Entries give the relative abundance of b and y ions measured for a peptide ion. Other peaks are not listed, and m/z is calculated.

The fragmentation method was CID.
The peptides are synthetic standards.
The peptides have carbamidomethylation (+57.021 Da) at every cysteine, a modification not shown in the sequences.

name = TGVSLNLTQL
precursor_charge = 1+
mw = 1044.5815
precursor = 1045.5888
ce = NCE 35
# m/z, intensidade, atribuição
361.208, 4, y3
458.261, 4, b5
474.292, 2, y4
572.304, 12, b6
588.335, 19, y5
685.388, 52, b7
701.419, 8, y6
786.436, 45, b8
788.451, 15, y7
887.520, 5, y8
914.494, 100, b9
$$$$

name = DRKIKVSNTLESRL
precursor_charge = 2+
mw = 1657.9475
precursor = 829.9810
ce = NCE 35
# m/z, intensidade, atribuição
272.135, 1, b2
375.235, 12, y3
641.409, 2, b5
642.867, 2, b11++
686.383, 2, b12++
694.417, 2, y12++
718.409, 1, y6
740.478, 2, b6
764.434, 33, b13++
772.468, 100, y13++
919.484, 5, y8
941.553, 1, b8
1018.553, 4, y9
1146.648, 6, y10
1155.684, 1, b10
1259.732, 4, y11
1284.727, 16, b11
1387.827, 7, y12
$$$$

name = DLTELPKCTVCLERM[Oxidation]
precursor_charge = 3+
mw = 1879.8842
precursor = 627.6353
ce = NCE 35
# m/z, intensidade, atribuição
226.102, 5, y3++
229.118, 7, b2
282.644, 2, y4++
322.154, 5, y2
330.166, 5, b3
362.659, 21, y5++
399.224, 2, b7++
412.194, 5, y6++
451.197, 21, y3
459.209, 8, b4
462.717, 2, y7++
479.239, 2, b8++
529.763, 7, b9++
542.733, 4, y8++
564.281, 26, y4
572.293, 29, b5
579.297, 28, b10++
606.780, 8, y9++
655.307, 100, y10++
659.312, 19, b11++
669.345, 2, b6
711.849, 37, y11++
715.855, 16, b12++
724.312, 91, y5
776.370, 31, y12++
780.376, 23, b13++
797.440, 2, b7
823.380, 7, y6
826.894, 82, y13++
858.426, 38, b14++
924.428, 2, y7
957.471, 1, b8
1058.519, 6, b9
1157.587, 8, b10
$$$$

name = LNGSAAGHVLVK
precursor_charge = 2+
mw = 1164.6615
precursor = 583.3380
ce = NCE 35
# m/z, intensidade, atribuição
228.134, 16, b2
246.181, 11, y2
285.156, 7, b3
326.711, 2, y6++
354.675, 8, b8++
359.265, 19, y3
362.229, 2, y7++
372.188, 4, b4
397.748, 5, y8++
441.264, 9, y9++
443.225, 5, b5
458.334, 17, y4
460.751, 8, b10++
469.775, 79, y10++
510.285, 13, b11++
514.262, 5, b6
526.796, 60, y11++
571.283, 2, b7
595.393, 16, y5
652.414, 95, y6
708.342, 11, b8
723.451, 100, y7
794.488, 59, y8
807.411, 20, b9
881.520, 25, y9
920.495, 27, b10
938.542, 73, y10
1019.563, 49, b11
1052.585, 3, y11
$$$$

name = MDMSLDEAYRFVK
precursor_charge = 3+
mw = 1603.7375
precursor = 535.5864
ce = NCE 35
# m/z, intensidade, atribuição
247.075, 9, b2
378.115, 2, b3
392.229, 1, y6++
456.751, 4, y7++
514.264, 4, y8++
570.806, 10, y9++
614.322, 22, y10++
680.289, 79, b11++
729.823, 3, b12++
737.356, 100, y12++
$$$$

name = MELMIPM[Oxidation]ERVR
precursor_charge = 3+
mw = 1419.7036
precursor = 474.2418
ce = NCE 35
# m/z, intensidade, atribuição
261.090, 16, b2
374.174, 5, b3
402.213, 7, y6++
458.755, 10, y7++
505.215, 1, b4
524.276, 15, y8++
580.818, 100, y9++
645.339, 15, y10++
$$$$

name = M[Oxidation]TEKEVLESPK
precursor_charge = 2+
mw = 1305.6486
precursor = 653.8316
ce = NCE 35
# m/z, intensidade, atribuição
244.166, 40, y2
249.090, 20, b2
331.198, 87, y3
378.133, 13, b3
424.215, 7, b7++
460.240, 27, y4
465.269, 7, y8++
529.790, 7, y9++
573.324, 53, y5
580.314, 27, y10++
635.271, 60, b5
672.393, 47, y6
734.339, 20, b6
801.435, 100, y7
847.423, 13, b7
929.530, 80, y8
976.466, 47, b8
1058.573, 40, y9
1063.498, 33, b9
$$$$